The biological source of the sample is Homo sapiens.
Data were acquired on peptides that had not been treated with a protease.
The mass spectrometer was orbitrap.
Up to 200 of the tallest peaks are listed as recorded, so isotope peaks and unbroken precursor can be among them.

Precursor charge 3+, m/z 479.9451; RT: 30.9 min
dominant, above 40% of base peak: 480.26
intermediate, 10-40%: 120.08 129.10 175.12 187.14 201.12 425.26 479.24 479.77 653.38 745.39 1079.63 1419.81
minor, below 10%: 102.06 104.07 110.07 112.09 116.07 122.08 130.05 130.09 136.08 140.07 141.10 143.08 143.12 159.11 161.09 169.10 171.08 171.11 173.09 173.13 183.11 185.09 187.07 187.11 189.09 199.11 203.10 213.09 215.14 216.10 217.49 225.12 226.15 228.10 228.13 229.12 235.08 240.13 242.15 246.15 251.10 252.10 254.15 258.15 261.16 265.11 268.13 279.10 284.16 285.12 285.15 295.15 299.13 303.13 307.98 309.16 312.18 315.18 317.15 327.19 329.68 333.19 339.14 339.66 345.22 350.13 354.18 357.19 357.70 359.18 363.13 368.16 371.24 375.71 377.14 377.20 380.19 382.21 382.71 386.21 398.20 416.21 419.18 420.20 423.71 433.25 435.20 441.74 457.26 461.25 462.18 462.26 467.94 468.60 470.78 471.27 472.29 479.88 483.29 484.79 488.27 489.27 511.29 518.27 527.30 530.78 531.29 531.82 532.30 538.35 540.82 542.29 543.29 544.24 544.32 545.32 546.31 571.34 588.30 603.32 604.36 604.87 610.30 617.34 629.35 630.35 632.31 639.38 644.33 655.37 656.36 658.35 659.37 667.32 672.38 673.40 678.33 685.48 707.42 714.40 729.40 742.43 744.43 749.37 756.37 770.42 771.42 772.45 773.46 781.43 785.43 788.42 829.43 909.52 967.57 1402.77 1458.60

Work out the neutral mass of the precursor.
Evaluating 3 × (m/z − 1.00728) gives 1436.813 Da.

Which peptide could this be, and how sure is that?
ETKGIKQDLIHR, 99%

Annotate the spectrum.
102.06 [a1], 110.07 [immonium H], 112.09 [immonium R-NH3], 175.12 [y1], 203.10 [a2], 213.09 [b2-H2O], 295.15 [y2-NH3], 312.18 [y2], 327.19 [y5^2], 382.21 [y6-H2O^2], 382.71 [y6-NH3^2], 398.20 [b4-H2O], 416.21 [b4], 425.26 [y3], 441.74 [b8-H2O^2], 511.29 [b5-H2O], 531.82 [y9-NH3^2], 538.35 [y4], 604.36 [y10^2], 639.38 [b6-H2O], 653.38 [y5], 781.43 [y6], 909.52 [y7], 1079.63 [y9]

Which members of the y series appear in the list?
y1, y2, y3, y4, y5, y6, y7, y9 and y10.

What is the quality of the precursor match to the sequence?
Theoretical m/z = 479.9439, thus error = +2.4 ppm.

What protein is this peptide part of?
SAP domain-containing ribonucleoprotein (SARNP, P82979), residues 26 to 37.

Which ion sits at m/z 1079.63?
The ion at m/z 1079.63 is y9, corresponding to the last 9 residues (GIKQDLIHR), charge 1+.